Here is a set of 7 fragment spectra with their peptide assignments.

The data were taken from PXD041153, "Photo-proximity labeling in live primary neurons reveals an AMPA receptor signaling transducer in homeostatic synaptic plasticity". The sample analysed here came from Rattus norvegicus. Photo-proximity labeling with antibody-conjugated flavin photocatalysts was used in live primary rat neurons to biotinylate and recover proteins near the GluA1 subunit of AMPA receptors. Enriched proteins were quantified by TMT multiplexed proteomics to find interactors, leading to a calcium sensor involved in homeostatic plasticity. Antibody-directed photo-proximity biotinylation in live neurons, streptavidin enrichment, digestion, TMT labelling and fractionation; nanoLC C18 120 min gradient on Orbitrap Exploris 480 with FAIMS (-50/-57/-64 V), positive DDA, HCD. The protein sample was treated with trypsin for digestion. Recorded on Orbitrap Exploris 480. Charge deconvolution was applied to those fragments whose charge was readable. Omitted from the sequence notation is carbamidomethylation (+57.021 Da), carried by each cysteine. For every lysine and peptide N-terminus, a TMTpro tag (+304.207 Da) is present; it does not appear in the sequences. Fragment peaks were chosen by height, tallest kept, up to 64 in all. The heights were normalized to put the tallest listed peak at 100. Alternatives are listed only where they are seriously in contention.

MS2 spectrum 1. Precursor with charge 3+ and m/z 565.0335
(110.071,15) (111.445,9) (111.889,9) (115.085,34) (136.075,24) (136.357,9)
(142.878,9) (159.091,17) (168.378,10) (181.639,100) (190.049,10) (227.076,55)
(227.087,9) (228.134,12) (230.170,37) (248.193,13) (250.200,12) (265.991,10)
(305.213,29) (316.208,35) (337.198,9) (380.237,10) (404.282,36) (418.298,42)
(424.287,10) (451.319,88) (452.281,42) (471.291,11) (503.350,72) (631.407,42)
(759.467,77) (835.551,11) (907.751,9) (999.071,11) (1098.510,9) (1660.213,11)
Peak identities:
y1: 451.32
y5: 835.55
b1: 404.28
b2: 503.35
b3: 631.41
b4: 759.47
whole tag: 305.21
Peptide call: VVQQVTGILK (99%)
Chemical formula: C65[13C]14H139N15[15N]4O20 | Monoisotopic mass: 1692.0795 Da

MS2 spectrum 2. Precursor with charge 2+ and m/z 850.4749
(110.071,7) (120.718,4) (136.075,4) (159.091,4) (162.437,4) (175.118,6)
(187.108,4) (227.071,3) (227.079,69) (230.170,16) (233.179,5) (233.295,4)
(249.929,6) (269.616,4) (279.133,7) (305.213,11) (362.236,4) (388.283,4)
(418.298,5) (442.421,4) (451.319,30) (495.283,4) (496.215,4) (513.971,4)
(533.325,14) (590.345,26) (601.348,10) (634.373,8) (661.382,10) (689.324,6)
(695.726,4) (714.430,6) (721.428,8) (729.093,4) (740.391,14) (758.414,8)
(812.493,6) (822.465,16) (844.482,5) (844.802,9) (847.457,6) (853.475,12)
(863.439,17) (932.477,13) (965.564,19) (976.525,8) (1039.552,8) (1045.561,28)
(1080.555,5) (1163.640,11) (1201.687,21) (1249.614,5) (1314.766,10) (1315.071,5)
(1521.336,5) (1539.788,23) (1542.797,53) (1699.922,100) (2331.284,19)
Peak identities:
y1: 451.32
y3: 740.39
y4: 853.48
y5: 1039.55
b1: 418.30
b2: 533.33
b3: 661.38
b4: 847.46
b7: 1249.61
prec: 1699.92
immonium W: 159.09
whole tag: 305.21
Peptide call: LDQWLCEK (90%)
Chemical formula: C64[13C]14H124N14[15N]4O21S | Monoisotopic mass: 1698.9260 Da

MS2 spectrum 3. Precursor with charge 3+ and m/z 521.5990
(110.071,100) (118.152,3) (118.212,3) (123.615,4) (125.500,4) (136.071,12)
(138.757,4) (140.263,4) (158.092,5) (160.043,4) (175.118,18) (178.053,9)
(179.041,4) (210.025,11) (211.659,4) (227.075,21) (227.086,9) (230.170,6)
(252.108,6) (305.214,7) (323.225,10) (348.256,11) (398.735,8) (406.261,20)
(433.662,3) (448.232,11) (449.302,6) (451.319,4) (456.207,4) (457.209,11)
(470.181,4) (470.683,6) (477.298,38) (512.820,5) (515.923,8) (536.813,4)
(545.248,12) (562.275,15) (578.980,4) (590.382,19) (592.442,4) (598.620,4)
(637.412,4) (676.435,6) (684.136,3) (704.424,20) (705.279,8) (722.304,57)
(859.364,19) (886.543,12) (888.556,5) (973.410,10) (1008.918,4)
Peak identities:
y1: 175.12
y3: 448.23
y4: 562.28
y5: 722.30
y6: 859.36
y7: 973.41
b1: 406.26
b2: 477.30
b3: 590.38
b4: 704.42
y1-NH3: 158.09
y4-NH3: 545.25
y5-NH3: 705.28
a2: 449.30
prec-NH3+++: 515.92
int NH: 252.11
immonium H: 110.07
whole tag: 305.21
Peptide call: TALNHCNLCR (99%)
Chemical formula: C57[13C]7H108N20[15N]2O19S2 | Monoisotopic mass: 1561.7778 Da

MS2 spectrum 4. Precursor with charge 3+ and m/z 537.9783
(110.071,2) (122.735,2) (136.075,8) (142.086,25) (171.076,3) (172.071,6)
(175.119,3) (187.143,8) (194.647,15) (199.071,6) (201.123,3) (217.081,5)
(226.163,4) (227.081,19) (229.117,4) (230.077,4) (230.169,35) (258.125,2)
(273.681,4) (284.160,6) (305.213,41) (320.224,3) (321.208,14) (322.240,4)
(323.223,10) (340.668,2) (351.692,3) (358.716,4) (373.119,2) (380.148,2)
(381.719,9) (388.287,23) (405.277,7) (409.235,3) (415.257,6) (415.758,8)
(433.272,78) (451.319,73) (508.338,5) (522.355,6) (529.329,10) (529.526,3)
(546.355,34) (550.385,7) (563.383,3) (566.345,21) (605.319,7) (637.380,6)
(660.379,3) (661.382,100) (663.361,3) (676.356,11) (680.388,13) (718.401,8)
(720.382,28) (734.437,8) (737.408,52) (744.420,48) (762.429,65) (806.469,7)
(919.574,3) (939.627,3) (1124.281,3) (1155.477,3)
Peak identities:
y1: 451.32
y1++: 226.16
y2: 566.35
y3: 680.39
y4: 737.41
b1: 433.27
b2: 546.36
b3: 661.38
b4: 762.43
y3-NH3: 663.36
y4-NH3: 720.38
b2-NH3: 529.33
b4-H2O: 744.42
a1: 405.28
a4: 734.44
int GN: 172.07
int DT-H2O: 199.07
int LD-CO: 201.12
int DT: 217.08
int LD: 229.12
int ND: 230.08
whole tag: 305.21
Peptide call: QLDTLGNDK (99%)
Chemical formula: C57[13C]14H120N14[15N]4O23 | Monoisotopic mass: 1610.9125 Da

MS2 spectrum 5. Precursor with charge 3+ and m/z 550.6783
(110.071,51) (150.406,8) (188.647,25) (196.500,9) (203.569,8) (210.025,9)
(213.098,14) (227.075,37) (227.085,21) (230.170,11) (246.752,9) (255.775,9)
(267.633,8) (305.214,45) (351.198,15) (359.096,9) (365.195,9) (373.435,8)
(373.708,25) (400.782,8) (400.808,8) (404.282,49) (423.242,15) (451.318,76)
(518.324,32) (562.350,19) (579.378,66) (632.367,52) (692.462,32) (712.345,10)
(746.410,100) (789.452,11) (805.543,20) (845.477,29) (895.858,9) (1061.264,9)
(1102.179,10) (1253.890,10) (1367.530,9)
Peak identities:
y1: 451.32
y2: 579.38
y3: 692.46
y4: 805.54
b1: 404.28
b2: 518.32
b3: 632.37
b4: 746.41
b5: 845.48
y2-NH3: 562.35
whole tag: 305.21
Peptide call: VNNNVLIQK (99%)
Chemical formula: C61[13C]14H130N16[15N]4O20 | Monoisotopic mass: 1649.0121 Da

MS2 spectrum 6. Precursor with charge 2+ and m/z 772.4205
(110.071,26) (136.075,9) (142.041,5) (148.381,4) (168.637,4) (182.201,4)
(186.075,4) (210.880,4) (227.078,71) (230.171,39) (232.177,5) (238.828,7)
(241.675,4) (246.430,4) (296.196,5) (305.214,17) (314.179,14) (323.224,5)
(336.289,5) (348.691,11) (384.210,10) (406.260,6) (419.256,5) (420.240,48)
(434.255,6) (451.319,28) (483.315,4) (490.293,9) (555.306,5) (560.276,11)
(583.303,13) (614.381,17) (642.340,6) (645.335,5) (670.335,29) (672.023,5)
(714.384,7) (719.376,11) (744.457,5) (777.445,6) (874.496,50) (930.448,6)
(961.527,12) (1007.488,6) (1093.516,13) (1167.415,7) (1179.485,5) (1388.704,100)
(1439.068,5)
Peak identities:
y1: 451.32
y2: 614.38
y3: 777.45
y4: 874.50
y5: 961.53
b1: 420.24
b2: 583.30
b3: 670.34
b5: 930.45
b6: 1093.52
a2: 555.31
a3: 642.34
immonium Y: 136.08
whole tag: 305.21
Peptide call: DYSPYYK (99%)
Chemical formula: C61[13C]14H108N10[15N]4O20 | Monoisotopic mass: 1542.8215 Da

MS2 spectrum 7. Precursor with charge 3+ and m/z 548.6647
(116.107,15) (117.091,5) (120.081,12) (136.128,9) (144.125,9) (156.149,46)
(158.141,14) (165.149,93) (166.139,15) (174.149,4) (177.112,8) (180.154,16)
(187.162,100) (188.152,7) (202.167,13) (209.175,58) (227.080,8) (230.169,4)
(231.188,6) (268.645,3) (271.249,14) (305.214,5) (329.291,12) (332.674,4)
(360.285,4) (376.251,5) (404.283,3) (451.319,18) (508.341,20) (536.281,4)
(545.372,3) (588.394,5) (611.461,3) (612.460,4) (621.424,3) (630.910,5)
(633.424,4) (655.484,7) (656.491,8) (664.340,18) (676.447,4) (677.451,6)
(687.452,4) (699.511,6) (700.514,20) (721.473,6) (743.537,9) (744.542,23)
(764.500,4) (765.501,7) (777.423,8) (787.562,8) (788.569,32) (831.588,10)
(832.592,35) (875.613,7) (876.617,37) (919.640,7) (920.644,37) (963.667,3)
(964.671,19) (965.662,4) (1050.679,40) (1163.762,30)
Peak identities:
y1: 451.32
y2: 508.34
y3: 621.42
b1: 376.25
b2: 536.28
b3: 664.34
b4: 777.42
immonium F: 120.08
whole tag: 305.21
Peptide call: ACQLVFIGK (90%)
Chemical formula: C63[13C]14H128N14[15N]4O18S | Monoisotopic mass: 1642.9726 Da